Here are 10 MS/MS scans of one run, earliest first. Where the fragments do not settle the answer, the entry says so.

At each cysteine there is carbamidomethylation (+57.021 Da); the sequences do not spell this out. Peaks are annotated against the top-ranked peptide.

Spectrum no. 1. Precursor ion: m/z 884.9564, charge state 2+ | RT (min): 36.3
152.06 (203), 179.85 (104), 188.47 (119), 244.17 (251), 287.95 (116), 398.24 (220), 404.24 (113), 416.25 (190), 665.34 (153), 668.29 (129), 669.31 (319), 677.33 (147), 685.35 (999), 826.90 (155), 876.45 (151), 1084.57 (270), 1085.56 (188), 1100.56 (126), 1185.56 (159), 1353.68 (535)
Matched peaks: 244.17 [y2 +PK] | 685.35 [y7] | 1185.56 [y12] | 1353.68 [y14 +PA] | 677.33 [y14++] | 416.25 [b4] | 1084.57 [b11] | 398.24 [b4-H2O] | 876.45 [parent-NH3++]
Possible peptides:
* KSVTPASGQLDPEGASPK - tentative, 60%

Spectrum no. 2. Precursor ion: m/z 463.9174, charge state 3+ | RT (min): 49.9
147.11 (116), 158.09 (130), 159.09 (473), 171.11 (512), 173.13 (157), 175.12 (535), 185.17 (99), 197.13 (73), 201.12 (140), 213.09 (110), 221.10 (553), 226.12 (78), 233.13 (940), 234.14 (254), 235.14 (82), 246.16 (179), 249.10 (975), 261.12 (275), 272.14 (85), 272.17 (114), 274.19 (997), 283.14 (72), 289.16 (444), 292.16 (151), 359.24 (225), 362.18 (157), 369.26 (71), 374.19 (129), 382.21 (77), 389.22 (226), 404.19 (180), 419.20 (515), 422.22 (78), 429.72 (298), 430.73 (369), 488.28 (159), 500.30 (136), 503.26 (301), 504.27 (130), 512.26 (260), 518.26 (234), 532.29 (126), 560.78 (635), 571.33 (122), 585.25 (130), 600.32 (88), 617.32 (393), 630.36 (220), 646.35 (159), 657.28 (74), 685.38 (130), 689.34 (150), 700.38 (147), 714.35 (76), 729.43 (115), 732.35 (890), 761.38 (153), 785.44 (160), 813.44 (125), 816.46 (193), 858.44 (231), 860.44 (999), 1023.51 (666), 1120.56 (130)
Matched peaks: 175.12 [y1 +R] | 246.16 [y2 +A] | 359.24 [y3 +I] | 488.28 [y4 +E] | 617.32 [y5 +E] | 732.35 [y6 +D] | 860.44 [y7 +K] | 430.73 [y7++] | 1023.51 [y8 +Y] | 512.26 [y8++] | 1120.56 [y9 +P] | 560.78 [y9++] | 374.19 [y9+++] | 171.11 [b2 +LG] | 158.09 [y1-NH3] | 714.35 [y6-H2O] | 503.26 [y8-H2O++] | 389.22 [int PYK]
Possible peptides:
* LGVPYKDEEIAR - confident, 99%

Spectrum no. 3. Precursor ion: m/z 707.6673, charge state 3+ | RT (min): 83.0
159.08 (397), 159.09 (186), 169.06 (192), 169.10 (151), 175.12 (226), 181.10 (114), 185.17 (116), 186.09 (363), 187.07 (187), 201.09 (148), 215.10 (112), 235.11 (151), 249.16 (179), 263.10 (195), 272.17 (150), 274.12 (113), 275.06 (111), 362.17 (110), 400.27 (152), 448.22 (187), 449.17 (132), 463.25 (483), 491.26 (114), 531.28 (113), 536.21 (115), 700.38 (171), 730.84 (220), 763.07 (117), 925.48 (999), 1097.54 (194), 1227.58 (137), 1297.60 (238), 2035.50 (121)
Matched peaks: 400.27 [y3 +RPK] | 700.38 [y6 +GQD] | 925.48 [y8 +PQ] | 463.25 [y8++] | 1097.54 [y10 +GD] | 1297.60 [y12 +AE] | 730.84 [y13++ +Y] | 187.07 [b2 +DA] | 449.17 [b4 +FD] | 169.06 [b2-H2O] | 159.08 [a2] | 186.09 [int QG] | 201.09 [int AE] | 215.10 [int DV] | 235.11 [int YA] | 263.10 [int FD] | 362.17 [int FDV]
Possible peptides:
* DAFDVLYAEGDPQGQDRPK - fairly confident, 90%

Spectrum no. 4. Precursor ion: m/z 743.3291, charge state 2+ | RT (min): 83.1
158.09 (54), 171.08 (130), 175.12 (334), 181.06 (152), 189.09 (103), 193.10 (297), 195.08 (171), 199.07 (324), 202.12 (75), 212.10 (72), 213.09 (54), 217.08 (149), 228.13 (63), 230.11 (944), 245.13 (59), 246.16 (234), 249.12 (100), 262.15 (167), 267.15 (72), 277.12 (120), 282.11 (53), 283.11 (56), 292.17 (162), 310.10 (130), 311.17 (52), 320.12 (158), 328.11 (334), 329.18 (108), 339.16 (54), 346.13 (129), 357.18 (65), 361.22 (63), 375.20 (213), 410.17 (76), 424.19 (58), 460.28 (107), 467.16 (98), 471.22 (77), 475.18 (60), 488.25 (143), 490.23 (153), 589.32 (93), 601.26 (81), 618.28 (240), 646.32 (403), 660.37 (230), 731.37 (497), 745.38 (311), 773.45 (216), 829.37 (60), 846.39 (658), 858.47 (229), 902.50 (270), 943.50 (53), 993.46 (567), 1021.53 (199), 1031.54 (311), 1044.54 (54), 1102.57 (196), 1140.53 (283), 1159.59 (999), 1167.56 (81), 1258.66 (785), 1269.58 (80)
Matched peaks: 175.12 [y1 +R] | 246.16 [y2 +A] | 375.20 [y3 +E] | 490.23 [y4 +D] | 618.28 [y5 +Q] | 731.37 [y6 +L] | 846.39 [y7 +D] | 993.46 [y8 +F] | 1140.53 [y9 +F] | 1269.58 [y10 +E] | 217.08 [b2 +ES] | 346.13 [b3 +E] | 158.09 [y1-NH3] | 601.26 [y5-NH3] | 829.37 [y7-NH3] | 199.07 [b2-H2O] | 328.11 [b3-H2O] | 475.18 [b4-H2O] | 189.09 [a2] | 410.17 [int FFD] | 424.19 [int EFF]
Possible peptides:
* ESEFFDLQDEAR - confident, 99%

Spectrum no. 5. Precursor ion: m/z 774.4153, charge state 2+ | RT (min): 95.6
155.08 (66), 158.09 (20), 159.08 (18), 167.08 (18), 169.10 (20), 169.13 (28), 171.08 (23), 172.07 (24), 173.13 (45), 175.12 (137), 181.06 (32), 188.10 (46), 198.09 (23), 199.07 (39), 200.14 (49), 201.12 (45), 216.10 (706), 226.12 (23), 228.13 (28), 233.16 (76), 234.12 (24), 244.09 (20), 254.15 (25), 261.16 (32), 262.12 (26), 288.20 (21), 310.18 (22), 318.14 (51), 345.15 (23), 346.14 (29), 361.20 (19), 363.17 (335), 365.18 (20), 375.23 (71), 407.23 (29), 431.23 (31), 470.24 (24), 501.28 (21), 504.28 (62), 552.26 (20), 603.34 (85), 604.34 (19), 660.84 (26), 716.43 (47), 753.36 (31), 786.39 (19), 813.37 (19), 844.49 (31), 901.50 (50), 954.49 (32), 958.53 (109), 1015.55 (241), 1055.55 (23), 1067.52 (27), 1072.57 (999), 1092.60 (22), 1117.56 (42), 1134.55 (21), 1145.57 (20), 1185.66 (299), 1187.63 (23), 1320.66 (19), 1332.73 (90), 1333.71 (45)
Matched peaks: 175.12 [y1 +R] | 288.20 [y2 +I] | 375.23 [y3 +S] | 504.28 [y4 +E] | 603.34 [y5 +V] | 716.43 [y6 +I] | 844.49 [y7 +Q] | 901.50 [y8 +G] | 958.53 [y9 +G] | 1015.55 [y10 +G] | 1072.57 [y11 +G] | 1185.66 [y12 +L] | 1332.73 [y13 +F] | 216.10 [b2 +TN] | 363.17 [b3 +F] | 158.09 [y1-NH3] | 1055.55 [y11-NH3] | 198.09 [b2-H2O] | 199.07 [b2-NH3] | 345.15 [b3-H2O] | 346.14 [b3-NH3] | 188.10 [a2] | 172.07 [int GGG] | 173.13 [int SI-CO] | 201.12 [int SI] | 228.13 [int LGG] | 233.16 [int FL-CO] | 234.12 [int NF-CO] | 261.16 [int FL] | 262.12 [int NF]
Possible peptides:
* TNFLGGGGQIVESIR - confident, 99%

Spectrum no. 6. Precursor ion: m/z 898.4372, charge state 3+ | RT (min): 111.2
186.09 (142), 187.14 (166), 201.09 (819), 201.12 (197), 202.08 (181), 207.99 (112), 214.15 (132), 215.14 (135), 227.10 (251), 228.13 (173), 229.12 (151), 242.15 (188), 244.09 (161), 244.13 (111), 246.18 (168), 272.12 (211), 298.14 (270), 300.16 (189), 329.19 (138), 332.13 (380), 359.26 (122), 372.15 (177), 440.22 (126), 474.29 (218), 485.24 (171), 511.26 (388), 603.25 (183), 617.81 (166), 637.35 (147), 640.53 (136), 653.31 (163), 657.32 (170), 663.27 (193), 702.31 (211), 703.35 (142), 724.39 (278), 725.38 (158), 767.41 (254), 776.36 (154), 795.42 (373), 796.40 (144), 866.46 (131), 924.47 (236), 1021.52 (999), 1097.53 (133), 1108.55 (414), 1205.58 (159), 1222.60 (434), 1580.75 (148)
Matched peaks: 246.18 [y2 +VK] | 359.26 [y3 +L] | 474.29 [y4 +D] | 637.35 [y5 +Y] | 724.39 [y6 +S] | 795.42 [y7 +A] | 924.47 [y8 +E] | 1021.52 [y9 +P] | 511.26 [y9++] | 1108.55 [y10 +S] | 1222.60 [y11 +N] | 201.09 [b2 +AE] | 332.13 [b3 +M] | 603.25 [b6 +VDG] | 702.31 [b7 +V] | 1205.58 [y11-NH3] | 1097.53 [b11-H2O] | 186.09 [int QG] | 187.14 [int TL-CO] | 201.12 [int DI-CO] | 202.08 [int NS] | 214.15 [int LQ-CO] | 215.14 [int TL] | 227.10 [int PE] | 228.13 [int IN] | 229.12 [int DI] | 242.15 [int LQ] | 244.09 [int GAD] | 272.12 [int VDG] | 298.14 [int PEA] | 300.16 [int ADI] | 372.15 [int QGAD] | 663.27 [int PEASYD]
Possible peptides:
* AEMVDGVATLQGADINSPEASYDLVK - confident, 99%

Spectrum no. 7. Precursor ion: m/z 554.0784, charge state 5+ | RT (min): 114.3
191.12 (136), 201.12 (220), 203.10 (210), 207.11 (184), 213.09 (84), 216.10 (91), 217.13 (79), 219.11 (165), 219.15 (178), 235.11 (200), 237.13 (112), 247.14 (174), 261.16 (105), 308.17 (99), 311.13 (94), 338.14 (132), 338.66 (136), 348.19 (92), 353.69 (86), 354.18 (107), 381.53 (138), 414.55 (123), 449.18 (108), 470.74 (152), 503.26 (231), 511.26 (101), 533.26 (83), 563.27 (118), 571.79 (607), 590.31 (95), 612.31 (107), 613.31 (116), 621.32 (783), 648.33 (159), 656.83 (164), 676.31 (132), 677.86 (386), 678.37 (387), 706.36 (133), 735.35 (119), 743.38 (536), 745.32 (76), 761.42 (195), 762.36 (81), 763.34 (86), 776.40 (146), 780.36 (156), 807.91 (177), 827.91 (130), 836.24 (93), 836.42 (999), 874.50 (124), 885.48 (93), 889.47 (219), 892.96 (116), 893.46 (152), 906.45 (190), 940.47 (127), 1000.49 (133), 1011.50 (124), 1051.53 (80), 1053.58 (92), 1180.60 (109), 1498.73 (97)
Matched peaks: 706.36 [y5] | 353.69 [y5++] | 503.26 [y8++ +AID] | 571.79 [y9++ +H] | 381.53 [y9+++] | 621.32 [y10++ +V] | 414.55 [y10+++] | 677.86 [y11++ +I] | 743.38 [y12++ +M] | 807.91 [y13++ +E] | 836.42 [y14++ +G] | 892.96 [y15++ +I] | 648.33 [y17+++ +GT] | 1000.49 [y18++ +G] | 203.10 [b2 +TT] | 563.27 [y9-NH3++] | 612.31 [y10-H2O++] | 827.91 [y14-NH3++] | 213.09 [int PD] | 216.10 [int GGT] | 237.13 [int HV] | 308.17 [int AHV] | 338.14 [int EAH] | 678.37 [y11++ 13C] | 893.46 [y15++ 13C]
Possible peptides:
* TTQEAHVGGTIGEMIVHAIDRYPDR - confident, 99%

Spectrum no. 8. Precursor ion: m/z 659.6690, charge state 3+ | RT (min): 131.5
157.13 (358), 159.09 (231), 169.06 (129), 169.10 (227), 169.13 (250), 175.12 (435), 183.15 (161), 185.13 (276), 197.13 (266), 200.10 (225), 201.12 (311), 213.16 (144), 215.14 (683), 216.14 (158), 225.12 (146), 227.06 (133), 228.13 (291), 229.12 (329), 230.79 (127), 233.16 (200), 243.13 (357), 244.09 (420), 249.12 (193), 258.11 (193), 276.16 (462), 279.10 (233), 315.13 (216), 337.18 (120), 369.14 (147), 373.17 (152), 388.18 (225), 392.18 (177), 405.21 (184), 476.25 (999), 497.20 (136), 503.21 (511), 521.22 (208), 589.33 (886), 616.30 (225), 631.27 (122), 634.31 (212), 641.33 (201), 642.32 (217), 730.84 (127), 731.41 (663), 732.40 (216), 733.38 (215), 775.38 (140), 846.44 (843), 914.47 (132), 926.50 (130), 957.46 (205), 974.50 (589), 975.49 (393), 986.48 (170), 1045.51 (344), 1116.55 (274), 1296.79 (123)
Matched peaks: 175.12 [y1 +R] | 276.16 [y2 +T] | 405.21 [y3 +E] | 476.25 [y4 +A] | 589.33 [y5 +I] | 731.41 [y7 +AA] | 846.44 [y8 +D] | 974.50 [y9 +Q] | 1045.51 [y10 +A] | 1116.55 [y11 +A] | 243.13 [b2 +EL] | 521.22 [b4 +YD] | 634.31 [b5 +L] | 733.38 [b6 +V] | 957.46 [y9-NH3] | 225.12 [b2-H2O] | 388.18 [b3-H2O] | 503.21 [b4-H2O] | 616.30 [b5-H2O] | 914.47 [b8-H2O] | 986.48 [b9-NH3] | 215.14 [a2] | 157.13 [int AI-CO] | 185.13 [int AI] | 200.10 [int QA] | 201.12 [int DL-CO] | 213.16 [int LV] | 228.13 [int VQ] | 229.12 [int DL] | 244.09 [int QD] | 258.11 [int DAA] | 279.10 [int YD] | 315.13 [int AQD] | 392.18 [int LYD]
Possible peptides:
* ELYDLVQAAQDAAIAETR - confident, 99%

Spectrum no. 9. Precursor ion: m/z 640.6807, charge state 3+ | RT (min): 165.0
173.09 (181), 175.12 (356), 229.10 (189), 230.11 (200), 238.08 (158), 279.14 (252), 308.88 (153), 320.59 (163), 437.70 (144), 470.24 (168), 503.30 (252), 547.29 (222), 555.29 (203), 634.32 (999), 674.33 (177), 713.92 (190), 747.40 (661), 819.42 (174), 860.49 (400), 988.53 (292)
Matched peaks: 175.12 [y1 +R] | 547.29 [y5] | 634.32 [y6 +S] | 747.40 [y7 +L] | 860.49 [y8 +L] | 988.53 [y9 +Q] | 173.09 [b2 +TA] | 230.11 [b3 +G] | 229.10 [int PM]
Possible peptides:
* TAGFTLPMLQLLSETAAR - fairly confident, 90%

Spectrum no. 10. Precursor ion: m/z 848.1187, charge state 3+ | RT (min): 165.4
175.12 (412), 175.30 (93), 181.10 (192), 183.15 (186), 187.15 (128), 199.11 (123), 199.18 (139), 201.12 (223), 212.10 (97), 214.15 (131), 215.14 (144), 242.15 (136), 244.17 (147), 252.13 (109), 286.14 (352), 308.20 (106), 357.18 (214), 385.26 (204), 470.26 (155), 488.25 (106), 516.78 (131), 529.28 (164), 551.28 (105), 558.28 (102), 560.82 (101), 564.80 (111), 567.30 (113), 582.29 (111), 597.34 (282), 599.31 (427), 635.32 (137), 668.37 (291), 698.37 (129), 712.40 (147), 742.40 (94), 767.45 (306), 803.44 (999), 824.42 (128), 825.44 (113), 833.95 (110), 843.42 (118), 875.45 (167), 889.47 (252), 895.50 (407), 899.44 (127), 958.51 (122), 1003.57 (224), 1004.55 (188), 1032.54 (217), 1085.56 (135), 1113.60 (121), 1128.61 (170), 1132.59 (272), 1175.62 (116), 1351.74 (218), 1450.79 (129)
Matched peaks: 175.12 [y1 +R] | 803.44 [y7] | 1003.57 [y9 +SL] | 1132.59 [y10 +E] | 286.14 [b3 +ADV] | 357.18 [b4 +A] | 470.26 [b5 +L] | 698.37 [b7 +VE]
Possible peptides:
* ADVALVEIGGTVGDIESLPFLEAAR - fairly confident, 90%

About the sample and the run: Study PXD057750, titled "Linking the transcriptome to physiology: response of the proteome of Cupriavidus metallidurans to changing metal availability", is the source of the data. Sample from Cupriavidus metallidurans CH34. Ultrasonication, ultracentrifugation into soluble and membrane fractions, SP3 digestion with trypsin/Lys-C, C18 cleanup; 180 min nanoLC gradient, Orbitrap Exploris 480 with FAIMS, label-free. Experimental condition: medium: Tris-buffered mineral salt medium with sodium gluconate. Digestion: trypsin. Fragmentation by HCD; spectra measured on Orbitrap Exploris 480.